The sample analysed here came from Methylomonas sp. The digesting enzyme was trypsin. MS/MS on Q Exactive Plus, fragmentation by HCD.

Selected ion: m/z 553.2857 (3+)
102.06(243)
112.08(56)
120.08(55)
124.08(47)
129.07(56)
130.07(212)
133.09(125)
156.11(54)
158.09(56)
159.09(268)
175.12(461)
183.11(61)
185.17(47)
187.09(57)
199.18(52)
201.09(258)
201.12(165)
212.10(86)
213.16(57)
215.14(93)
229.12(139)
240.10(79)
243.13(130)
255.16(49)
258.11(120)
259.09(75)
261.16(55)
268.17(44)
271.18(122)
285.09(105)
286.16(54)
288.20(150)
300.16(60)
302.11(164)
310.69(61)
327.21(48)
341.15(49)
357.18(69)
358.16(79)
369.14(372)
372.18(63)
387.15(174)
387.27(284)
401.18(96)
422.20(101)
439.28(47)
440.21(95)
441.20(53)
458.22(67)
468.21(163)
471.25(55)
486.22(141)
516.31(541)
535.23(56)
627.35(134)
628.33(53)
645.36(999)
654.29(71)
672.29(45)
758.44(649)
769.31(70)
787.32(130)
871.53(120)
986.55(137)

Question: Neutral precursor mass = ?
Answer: The calculation (m/z − 1.00728) × 3 returns 1656.835 Da.

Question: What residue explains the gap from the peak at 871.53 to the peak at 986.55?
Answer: Measured gap 115.02 versus residue mass 115.03: a match to aspartate (D).

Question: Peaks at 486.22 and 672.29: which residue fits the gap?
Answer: A difference of 186.07 is observed; it matches tryptophan (W), residue mass 186.08.

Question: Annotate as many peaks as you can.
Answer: 175.12 = y1; 288.20 = y2; 387.27 = y3; 516.31 = y4; 645.36 = y5; 758.44 = y6; 871.53 = y7; 986.55 = y8; 258.11 = b3; 387.15 = b4; 486.22 = b5; 672.29 = b6; 787.32 = b7; 158.09 = y1-NH3; 271.18 = y2-NH3; 627.35 = y5-H2O; 628.33 = y5-NH3; 240.10 = b3-H2O; 369.14 = b4-H2O; 468.21 = b5-H2O; 654.29 = b6-H2O; 769.31 = b7-H2O; 102.06 = a1; 458.22 = a5; 129.07 = internal GA; 185.17 = internal VI-CO; 201.09 = internal AE; 201.12 = internal EV-CO; 213.16 = internal VI; 215.14 = internal LE-CO; 229.12 = internal EV; 243.13 = internal LE; 259.09 = internal EE; 286.16 = internal VW; 300.16 = internal AEV; 302.11 = internal WD; 357.18 = internal GAEV; 358.16 = internal EEV; 372.18 = internal LEE; 401.18 = internal VWD; 471.25 = internal DILE; 159.09 = imm W

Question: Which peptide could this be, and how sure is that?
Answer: EGAEVWDILEEVIR (0.99)

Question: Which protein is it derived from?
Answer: DNA-directed RNA polymerase subunit beta' (rpoC, A0ABY2CR41, Methylomonas methanica), residues 400 to 413; it is shared, with other genes numbering 1.

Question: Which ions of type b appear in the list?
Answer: b3, b4, b5, b6 and b7.

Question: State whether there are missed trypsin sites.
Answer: The peptide contains none.

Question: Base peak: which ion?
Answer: The ion at m/z 645.36 is y5, corresponding to the last 5 residues (EEVIR), charge 1+.